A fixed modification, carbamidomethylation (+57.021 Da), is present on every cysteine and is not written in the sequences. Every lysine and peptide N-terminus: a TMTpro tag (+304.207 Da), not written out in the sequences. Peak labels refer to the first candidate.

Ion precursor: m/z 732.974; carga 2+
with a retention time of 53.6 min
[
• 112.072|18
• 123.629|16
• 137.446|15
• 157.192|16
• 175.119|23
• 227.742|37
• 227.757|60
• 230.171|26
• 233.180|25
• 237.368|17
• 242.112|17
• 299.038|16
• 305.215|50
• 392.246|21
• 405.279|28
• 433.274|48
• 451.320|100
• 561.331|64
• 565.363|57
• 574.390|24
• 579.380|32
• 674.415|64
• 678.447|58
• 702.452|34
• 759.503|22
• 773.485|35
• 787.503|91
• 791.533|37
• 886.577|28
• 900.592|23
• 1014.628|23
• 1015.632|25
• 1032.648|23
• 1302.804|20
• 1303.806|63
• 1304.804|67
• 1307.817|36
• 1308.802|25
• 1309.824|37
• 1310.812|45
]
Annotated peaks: 451.32 y1; 787.50 b4; 561.33 b2; 674.42 b3; 678.45 y3; 565.36 y2; 305.22 whole tag; 433.27 b1; 791.53 y4; 405.28 a1; 1015.63 b6 isotope; 900.59 b5; 1014.63 b6; 759.50 a4
Proposed peptide: QQLLLNK - 98%
Modifications: only the fixed ones; Formula: C54[13C]14H119N13[15N]4O17; Calculated monoisotopic mass: 1463.9321 Da; Bonds covered: 6 of 6; Order not shown by the fragments: none

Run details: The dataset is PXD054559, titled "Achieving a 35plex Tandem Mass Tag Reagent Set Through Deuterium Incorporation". Organism: Homo sapiens. Conditions of this sample: material: cells. Digestion protease: trypsin. Fragmentation: HCD.